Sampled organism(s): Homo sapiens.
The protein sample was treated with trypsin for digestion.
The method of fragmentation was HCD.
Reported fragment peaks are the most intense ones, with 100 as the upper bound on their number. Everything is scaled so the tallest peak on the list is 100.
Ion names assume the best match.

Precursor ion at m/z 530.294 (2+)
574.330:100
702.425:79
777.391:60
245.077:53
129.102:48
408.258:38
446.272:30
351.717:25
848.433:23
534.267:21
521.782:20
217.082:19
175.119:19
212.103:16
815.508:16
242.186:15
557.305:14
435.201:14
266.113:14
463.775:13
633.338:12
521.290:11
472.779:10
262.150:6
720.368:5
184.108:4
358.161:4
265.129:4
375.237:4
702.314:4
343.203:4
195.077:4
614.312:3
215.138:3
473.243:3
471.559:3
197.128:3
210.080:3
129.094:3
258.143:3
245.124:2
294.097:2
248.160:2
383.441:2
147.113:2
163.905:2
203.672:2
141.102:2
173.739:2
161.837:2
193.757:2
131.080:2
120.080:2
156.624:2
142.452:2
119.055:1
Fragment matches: {"y5": 574.330, "y6": 702.425, "b2": 245.077, "y7++": 408.258, "y4": 446.272, "y6++": 351.717, "precursor-NH3++": 521.782, "a2": 217.082, "y1": 175.119, "y7": 815.508, "internal IK": 242.186, "y5-NH3": 557.305, "y8-H2O++": 463.775, "precursor-H2O++": 521.290, "y8++": 472.779, "y2": 262.150, "b3": 358.161, "y3": 375.237, "y6-NH3++": 343.203, "b5": 614.312, "y2-NH3": 245.124}
Possible identities:
1) DEIKQALSR: 99%
Modifications: none; Molecular formula: C44H78N14O16; Explained intensity: 64%; Bond coverage: 8 of 8; Taxon: Homo sapiens; Order taken from the database: none